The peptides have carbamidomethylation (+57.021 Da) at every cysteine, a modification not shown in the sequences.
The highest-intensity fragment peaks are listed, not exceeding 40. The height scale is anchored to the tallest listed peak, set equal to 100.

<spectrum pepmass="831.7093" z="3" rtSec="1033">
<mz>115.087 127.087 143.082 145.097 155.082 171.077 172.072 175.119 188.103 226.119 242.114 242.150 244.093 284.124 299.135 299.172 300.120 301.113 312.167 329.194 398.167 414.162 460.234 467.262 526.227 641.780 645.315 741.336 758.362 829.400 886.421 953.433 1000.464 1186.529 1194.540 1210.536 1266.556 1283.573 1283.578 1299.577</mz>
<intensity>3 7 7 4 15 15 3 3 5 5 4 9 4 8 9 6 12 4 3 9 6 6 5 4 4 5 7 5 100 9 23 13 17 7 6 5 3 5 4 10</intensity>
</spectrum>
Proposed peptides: {"GDAGPAGP(+15.99)KGEP(+15.99)GSPGENGAP(+15.99)GQMGPR": "40%", "GDAGPAGP(+15.99)KGEPGSP(+15.99)GENGAP(+15.99)GQMGPR": "20%"}
The fragments leave the site open.
Neutral mass: 2492.106 Da
Assigned peaks, assuming the first:
* 175.119 = y1
* 329.194 = y3
* 460.234 = y4
* 645.315 = y6
* 758.362 = y7
* 829.400 = y8
* 886.421 = y9
* 1000.464 = y10
* 1186.529 = y12
* 1283.578 = y13
* 244.093 = b3
* 301.113 = b4
* 398.167 = b5
* 526.227 = b7
* 953.433 = b11
* 1210.536 = b14
* 312.167 = y3-NH3
* 741.336 = y7-NH3
* 1266.556 = y13-NH3
* 127.087 = int. GP-CO
* 143.082 = int. GP(+15.99)-CO
* 155.082 = int. GP
* 171.077 = int. GP(+15.99)
* 172.072 = int. NG
* 226.119 = int. AGP
* 242.114 = int. AGP(+15.99)
* 242.150 = int. P(+15.99)K
* 284.124 = int. PGE
* 299.135 = int. P(+15.99)GQ
* 299.172 = int. GP(+15.99)K
* 300.120 = int. GEP(+15.99)
* 467.262 = int. PAGP(+15.99)K

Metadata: The sample analysed here came from Equus caballus. Conditions of this sample: material: superficial digital flexor tendon fascicles. Protease for the digest: trypsin. Data acquired on Q Exactive.